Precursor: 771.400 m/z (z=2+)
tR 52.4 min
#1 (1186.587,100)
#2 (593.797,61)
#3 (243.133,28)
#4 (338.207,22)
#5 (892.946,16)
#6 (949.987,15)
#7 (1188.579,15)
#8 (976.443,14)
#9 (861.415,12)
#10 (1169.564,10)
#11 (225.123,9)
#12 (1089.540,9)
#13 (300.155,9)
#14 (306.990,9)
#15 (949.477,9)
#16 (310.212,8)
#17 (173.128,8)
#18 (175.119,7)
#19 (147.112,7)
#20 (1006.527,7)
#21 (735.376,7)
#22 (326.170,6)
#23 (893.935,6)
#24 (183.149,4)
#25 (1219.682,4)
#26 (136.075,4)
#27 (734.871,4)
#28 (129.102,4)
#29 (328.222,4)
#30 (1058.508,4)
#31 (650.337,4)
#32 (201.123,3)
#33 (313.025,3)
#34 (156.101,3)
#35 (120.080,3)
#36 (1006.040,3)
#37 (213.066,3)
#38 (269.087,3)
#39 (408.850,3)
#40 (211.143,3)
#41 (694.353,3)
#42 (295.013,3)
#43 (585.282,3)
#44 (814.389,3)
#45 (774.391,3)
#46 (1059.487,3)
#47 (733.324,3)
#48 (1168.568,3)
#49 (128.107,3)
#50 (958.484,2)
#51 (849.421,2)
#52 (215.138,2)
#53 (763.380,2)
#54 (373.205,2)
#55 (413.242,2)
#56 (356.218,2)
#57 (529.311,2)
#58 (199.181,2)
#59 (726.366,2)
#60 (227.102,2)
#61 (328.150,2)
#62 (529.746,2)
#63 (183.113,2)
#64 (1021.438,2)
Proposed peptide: (ac)-ISIPLDSNMRPEK (0.99)
Modifications: acetylation on the N-terminus; Explained intensity: 65%; From protein: Organic anion transporter 7 (SLC22A9, Q8IVM8); Location: 75-87; Organism: Homo sapiens; Neutral mass: 1540.785 Da
Peak annotations: y10 at 1186.59; y10 2+ at 593.80; b2 at 243.13; b3-H2O at 338.21; y8 at 976.44; y7 at 861.42; y10-NH3 at 1169.56; b2-H2O at 225.12; y9 at 1089.54; internal SI-CO at 173.13; y1 at 147.11; internal PLD at 326.17; internal IP-CO at 183.15; y1-H2O at 129.10; a3 at 328.22; y11 2+ at 650.34; internal SI at 201.12; b1 at 156.10; internal IP at 211.14; y10-NH3 2+ at 585.28; y6 at 774.39; y10-H2O at 1168.57; a1 at 128.11; a2 at 215.14; y3 at 373.21; b3 at 356.22; y4 at 529.31; internal PE at 227.10; internal SI-H2O at 183.11

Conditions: Sample: Homo sapiens. enzyme=trypsin. Dissociation method: HCD.